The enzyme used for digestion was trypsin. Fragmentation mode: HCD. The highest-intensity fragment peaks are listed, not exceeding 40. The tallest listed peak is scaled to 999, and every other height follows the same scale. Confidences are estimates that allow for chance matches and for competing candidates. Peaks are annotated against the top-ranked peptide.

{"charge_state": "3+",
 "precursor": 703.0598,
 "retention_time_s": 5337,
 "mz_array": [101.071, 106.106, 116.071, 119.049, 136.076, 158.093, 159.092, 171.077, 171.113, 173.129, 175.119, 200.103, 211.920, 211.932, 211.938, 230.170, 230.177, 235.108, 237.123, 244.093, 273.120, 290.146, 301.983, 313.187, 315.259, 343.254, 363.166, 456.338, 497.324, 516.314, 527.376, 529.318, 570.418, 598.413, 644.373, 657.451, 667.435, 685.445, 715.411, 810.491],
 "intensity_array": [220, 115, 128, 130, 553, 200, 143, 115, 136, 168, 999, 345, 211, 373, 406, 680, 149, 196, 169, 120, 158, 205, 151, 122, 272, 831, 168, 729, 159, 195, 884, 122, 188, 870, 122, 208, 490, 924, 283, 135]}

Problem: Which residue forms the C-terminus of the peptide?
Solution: Arginine [R].

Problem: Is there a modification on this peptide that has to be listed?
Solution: Yes, it bears a TMT 6/10/11-plex tag on the N-terminus.

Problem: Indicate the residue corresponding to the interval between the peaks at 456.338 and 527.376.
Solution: The two peaks differ by 71.038; this matches alanine (A), residue mass 71.037.

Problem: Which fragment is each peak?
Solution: 175.119 [y1 +R], 290.146 [y2 +D], 516.314 [y4 +LL], 644.373 [y5 +Q], 715.411 [y6 +A], 343.254 [b1 +[+229.1629]-L], 456.338 [b2 +L], 527.376 [b3 +A], 598.413 [b4 +A], 685.445 [b5 +S], 158.093 [y1-NH3], 273.120 [y2-NH3], 667.435 [b5-H2O], 315.259 [a1], 570.418 [a4], 657.451 [a5], 171.113 [int. IG], 200.103 [int. AQ], 235.108 [int. YA], 244.093 [int. GAD], 313.187 [int. AQL], 363.166 [int. YAQ], 101.071 [Q immonium], 136.076 [Y immonium], 230.170 [cleaved tag]

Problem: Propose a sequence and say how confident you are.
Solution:
1) [+229.1629]-LLAASIGADSTYAQLLDR [very strong]

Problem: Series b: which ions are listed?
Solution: b1, b2, b3, b4 and b5.

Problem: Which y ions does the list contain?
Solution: y1, y2, y4, y5 and y6.